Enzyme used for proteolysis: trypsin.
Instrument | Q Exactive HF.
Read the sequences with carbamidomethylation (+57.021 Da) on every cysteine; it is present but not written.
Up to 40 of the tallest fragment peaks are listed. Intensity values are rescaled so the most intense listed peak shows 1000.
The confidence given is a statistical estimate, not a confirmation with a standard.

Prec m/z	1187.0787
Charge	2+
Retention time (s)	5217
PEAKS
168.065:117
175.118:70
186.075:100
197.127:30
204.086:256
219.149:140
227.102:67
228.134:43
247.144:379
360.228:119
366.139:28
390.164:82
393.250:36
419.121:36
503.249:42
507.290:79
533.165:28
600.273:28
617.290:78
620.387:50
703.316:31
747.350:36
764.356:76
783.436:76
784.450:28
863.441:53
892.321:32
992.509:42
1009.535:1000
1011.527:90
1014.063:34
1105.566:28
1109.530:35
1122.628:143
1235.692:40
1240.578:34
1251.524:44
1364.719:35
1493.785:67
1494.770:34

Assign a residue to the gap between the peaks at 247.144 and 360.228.
The match is leucine or isoleucine (L/I): gap 113.084, residue mass 113.084.

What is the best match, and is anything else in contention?
* VFIMDNCEELIPEYLNFVK, 0.99

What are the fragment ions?
- a2, 219.149
- internal-PE, 227.102
- internal-LN, 228.134
- b2, 247.144
- b3, 360.228
- internal-PEY, 390.164
- y3, 393.250
- internal-CEE, 419.121
- internal-IPEY, 503.249
- y4, 507.290
- internal-NCEE, 533.165
- internal-PEYLN, 617.290
- y5, 620.387
- b6-NH3, 703.316
- internal-PEYLNF, 764.356
- y6, 783.436
- y8-NH3, 992.509
- y8, 1009.535
- y9, 1122.628
- y10, 1235.692
- b10, 1251.524
- y11, 1364.719
- y12, 1493.785